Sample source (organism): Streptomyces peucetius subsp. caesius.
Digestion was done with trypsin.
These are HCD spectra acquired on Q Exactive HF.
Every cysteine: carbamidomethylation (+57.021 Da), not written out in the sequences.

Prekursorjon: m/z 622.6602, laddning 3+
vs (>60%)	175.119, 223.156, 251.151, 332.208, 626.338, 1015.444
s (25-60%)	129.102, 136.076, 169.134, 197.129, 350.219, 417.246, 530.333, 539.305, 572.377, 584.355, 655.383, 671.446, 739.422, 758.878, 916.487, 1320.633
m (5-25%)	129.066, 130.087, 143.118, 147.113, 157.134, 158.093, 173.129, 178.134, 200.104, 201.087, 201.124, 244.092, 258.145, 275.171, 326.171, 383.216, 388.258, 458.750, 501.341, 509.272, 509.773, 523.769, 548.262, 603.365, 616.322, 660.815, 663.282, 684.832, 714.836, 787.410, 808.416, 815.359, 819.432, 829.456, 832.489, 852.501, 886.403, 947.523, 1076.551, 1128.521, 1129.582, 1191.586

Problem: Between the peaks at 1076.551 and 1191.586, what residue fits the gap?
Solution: A residue mass of 115.027, that of aspartate (D), matches the observed gap of 115.035.

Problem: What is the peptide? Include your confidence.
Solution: HLVPVEDEN[+0.9840]SSKLLER
Certainty: high

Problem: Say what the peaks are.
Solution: {"175.119": "y1", "417.246": "y3", "530.333": "y4", "832.489": "y7", "947.523": "y8", "1076.551": "y9", "1191.586": "y10", "1320.633": "y11", "660.815": "y11(2+)", "758.878": "y13(2+)", "808.416": "y14(2+)", "251.151": "b2", "350.219": "b3", "158.093": "y1-NH3", "332.208": "b3-H2O", "223.156": "a2", "326.171": "internal-PVE"}

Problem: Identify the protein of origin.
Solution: Dihydrolipoyl dehydrogenase (lpdA, A0ABY6I409), residues 206 to 221.